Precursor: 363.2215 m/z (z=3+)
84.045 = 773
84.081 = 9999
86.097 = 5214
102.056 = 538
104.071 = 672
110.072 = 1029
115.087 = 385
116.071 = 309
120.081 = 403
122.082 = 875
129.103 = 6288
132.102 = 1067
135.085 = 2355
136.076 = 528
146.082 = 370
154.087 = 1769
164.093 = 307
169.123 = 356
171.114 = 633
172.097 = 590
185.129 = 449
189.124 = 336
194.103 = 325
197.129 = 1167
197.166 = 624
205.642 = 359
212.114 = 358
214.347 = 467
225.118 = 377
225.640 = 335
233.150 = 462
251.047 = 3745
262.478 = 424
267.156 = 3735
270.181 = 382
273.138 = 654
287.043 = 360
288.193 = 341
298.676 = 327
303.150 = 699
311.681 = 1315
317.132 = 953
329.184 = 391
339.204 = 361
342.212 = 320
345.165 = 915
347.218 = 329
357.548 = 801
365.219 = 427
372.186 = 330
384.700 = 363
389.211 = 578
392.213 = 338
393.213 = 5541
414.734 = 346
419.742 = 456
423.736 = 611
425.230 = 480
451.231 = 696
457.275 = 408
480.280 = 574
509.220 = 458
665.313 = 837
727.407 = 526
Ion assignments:
84.045	E-H2O immonium
84.081	K-NH3 immonium
86.097	L/I immonium
102.056	E immonium
132.102	y1
233.150	y2
298.676	b5-NH3²⁺
339.204	b3-NH3
357.548	parent-NH3³⁺
414.734	y7-H2O²⁺
419.742	b7-NH3²⁺
423.736	y7²⁺
457.275	y4-H2O
480.280	y8²⁺
727.407	b6
Proposed sequence: KLNKENKTL
Match probability: 90%
Modifications: none
Formula: C47H86N14O15
Monoisotopic mass: 1086.6397 Da
Precursor error: +2.7 ppm
Bonds covered: 5 of 8
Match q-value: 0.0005
Protein: Shootin-1 (SHTN1, A0MZ66)
Taxon: Homo sapiens

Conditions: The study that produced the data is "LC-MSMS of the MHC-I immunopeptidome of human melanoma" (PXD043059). The biological source of the sample is Homo sapiens. Conditions of this sample: extract: MHC class I immunoprecipitated peptides. Prep note: protease digestion skipped. The instrument used was orbitrap.